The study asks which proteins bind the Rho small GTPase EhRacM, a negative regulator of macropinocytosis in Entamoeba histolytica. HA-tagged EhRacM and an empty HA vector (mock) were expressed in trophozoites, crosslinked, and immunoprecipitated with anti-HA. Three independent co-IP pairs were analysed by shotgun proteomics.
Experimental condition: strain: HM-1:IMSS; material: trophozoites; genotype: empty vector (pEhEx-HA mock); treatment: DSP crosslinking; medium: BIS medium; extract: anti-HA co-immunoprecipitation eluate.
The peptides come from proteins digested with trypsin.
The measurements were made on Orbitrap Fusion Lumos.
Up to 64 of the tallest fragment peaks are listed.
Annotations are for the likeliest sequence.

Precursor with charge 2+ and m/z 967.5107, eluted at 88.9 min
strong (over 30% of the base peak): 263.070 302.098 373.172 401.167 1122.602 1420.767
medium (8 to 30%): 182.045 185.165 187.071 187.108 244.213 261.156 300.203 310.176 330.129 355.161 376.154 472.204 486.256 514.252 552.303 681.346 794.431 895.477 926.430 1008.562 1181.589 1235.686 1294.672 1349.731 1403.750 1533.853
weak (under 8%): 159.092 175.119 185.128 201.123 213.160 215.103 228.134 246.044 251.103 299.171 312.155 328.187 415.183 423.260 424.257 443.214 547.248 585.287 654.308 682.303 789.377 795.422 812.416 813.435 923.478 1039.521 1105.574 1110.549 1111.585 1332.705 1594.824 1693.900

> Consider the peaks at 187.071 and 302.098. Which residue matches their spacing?
The difference is 115.027, which corresponds to aspartate (D), residue mass 115.027.

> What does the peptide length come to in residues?
17 amino acid residues.

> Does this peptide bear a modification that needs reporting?
The answer is no.

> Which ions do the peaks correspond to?
185.13 internal IA | 185.17 internal VI-CO | 187.07 b2 | 187.11 internal DV-CO | 213.16 internal VI | 215.10 internal DV | 228.13 internal NL | 299.17 internal IAN | 302.10 b3 | 310.18 y2 | 328.19 internal DVI | 330.13 internal DDV | 373.17 a4 | 401.17 b4 | 423.26 y3 | 443.21 internal DDVI | 486.26 a5 | 514.25 b5 | 552.30 y4 | 585.29 b6 | 681.35 y5 | 682.30 b7-NH3 | 794.43 y6 | 812.42 b8 | 895.48 y7 | 923.48 y16-NH3²⁺ | 1008.56 y8 | 1105.57 y9-NH3 | 1122.60 y9 | 1235.69 y10 | 1332.71 y11-NH3 | 1349.73 y11 | 1403.75 y12-NH3 | 1420.77 y12 | 1533.85 y13

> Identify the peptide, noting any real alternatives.
ADDVIANLNLTLEELYK 99%

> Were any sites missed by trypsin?
Missed cleavages: none.

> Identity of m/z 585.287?
Peak at m/z 585.287, assigned b6: the first 6 residues (ADDVIA), charge 1+.